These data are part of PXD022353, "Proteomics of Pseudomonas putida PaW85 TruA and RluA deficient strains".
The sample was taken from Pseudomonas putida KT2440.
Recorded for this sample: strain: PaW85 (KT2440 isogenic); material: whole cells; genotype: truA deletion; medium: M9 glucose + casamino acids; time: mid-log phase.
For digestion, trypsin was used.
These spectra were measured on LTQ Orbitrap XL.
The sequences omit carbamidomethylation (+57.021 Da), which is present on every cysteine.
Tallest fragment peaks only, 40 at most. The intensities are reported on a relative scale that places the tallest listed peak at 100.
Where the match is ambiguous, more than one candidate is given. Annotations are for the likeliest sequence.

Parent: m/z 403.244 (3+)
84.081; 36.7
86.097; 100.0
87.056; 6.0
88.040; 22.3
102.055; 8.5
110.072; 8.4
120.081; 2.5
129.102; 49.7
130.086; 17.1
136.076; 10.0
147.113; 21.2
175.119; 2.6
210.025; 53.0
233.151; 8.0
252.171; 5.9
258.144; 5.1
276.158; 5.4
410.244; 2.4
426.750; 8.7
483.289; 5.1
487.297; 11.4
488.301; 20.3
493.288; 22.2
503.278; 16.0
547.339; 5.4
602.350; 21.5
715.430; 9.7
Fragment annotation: immonium L/I 86.097, y(1)-18 129.102, immonium K-17 84.081, b(4) 493.288, y(5) 602.350, y(1) 147.113, y(1)-17 130.086, y(4) 503.278, y(6) 715.430, y(7)^2 426.750, immonium E 102.055, immonium H 110.072, a(1) 87.056, y(9)^2 547.339, y(2) 276.158, y(8)^2 483.289, y(2)-18 258.144, b(7)^2 410.244
Likeliest peptide: NKIHIVNLEK
Conf.: confident
Modifications: none; Formula: C54H94N16O15; Intensity explained: 72%; Taxon: Pseudomonas putida; Observed mass: 1206.710 Da; Residues the ladder does not order: none